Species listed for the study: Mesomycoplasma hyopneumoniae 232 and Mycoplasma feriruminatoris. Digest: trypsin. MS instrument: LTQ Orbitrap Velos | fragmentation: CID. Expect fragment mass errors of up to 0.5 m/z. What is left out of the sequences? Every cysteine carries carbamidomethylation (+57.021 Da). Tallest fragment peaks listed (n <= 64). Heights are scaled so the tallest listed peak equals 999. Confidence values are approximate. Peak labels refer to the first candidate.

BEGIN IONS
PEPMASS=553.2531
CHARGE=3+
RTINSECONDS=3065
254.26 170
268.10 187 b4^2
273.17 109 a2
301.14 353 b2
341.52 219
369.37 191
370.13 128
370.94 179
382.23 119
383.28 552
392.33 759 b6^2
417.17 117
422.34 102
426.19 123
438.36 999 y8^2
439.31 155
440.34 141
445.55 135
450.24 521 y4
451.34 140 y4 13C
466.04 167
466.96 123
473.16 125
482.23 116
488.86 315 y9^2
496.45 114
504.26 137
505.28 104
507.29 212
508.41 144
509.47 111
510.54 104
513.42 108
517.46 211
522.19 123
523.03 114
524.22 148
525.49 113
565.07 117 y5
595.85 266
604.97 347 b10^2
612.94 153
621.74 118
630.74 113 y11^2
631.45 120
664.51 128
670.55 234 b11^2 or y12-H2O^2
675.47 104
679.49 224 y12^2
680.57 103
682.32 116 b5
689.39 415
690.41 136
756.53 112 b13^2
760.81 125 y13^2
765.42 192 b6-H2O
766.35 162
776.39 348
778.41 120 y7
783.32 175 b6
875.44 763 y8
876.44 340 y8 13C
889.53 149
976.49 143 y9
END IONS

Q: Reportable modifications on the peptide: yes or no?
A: None.

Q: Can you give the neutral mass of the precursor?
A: The m/z less the proton mass (1.00728), all multiplied by 3, is 1656.737 Da.

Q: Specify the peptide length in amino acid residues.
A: 14 residues long.

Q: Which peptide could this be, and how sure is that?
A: HYPHFTPNVDMGDK
ID confidence: secure, 99%